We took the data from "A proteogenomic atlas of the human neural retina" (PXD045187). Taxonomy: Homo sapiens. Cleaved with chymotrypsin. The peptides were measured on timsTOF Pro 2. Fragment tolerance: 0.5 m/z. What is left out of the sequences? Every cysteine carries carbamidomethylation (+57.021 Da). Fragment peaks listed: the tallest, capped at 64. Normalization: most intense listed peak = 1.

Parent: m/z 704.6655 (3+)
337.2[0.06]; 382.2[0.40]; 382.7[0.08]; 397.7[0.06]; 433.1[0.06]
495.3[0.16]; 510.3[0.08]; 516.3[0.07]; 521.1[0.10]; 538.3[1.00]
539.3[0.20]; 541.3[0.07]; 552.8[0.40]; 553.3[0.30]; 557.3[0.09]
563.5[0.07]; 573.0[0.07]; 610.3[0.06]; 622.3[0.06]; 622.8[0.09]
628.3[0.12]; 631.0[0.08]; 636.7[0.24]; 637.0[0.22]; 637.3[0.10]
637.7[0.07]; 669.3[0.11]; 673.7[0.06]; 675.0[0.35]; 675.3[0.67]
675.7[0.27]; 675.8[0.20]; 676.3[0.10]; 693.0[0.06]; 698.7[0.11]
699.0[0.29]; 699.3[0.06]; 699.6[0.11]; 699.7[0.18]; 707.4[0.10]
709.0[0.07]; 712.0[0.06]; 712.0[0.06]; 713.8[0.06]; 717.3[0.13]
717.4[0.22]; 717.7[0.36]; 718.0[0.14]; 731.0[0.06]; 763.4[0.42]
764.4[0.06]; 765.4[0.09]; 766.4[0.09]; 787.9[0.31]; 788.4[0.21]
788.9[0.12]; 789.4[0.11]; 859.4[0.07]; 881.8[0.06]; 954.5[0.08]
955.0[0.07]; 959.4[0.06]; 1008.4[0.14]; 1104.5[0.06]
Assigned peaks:
- 1008.4: y9
- 675.3: y12 2+ +PED
- 787.9: y14 2+ +PQ
- 538.3: b4
- 763.4: b6 +PQ
- 382.2: b6 2+
- 495.3: b8 2+ +PE
- 1104.5: b9 +D
- 552.8: b9 2+
- 765.4: b13 2+
- 954.5: b16 2+ +SYQ
- 510.3: a4
- 636.7: b11 2+ or b16 3+
- 699.0: precursor-H2O 3+
- 539.3: b4 isotope
- 764.4: b6 isotope
Putative peptide: RLMHPQPEDPAKESYQDA (0.90)
Molecular formula: C90H138N26O31S
Error: +0.2 ppm
Bonds covered: 6 of 17
Protein's organism: Homo sapiens
Observed mass: 2110.975 Da
Peptide ends: one end was not made by the enzyme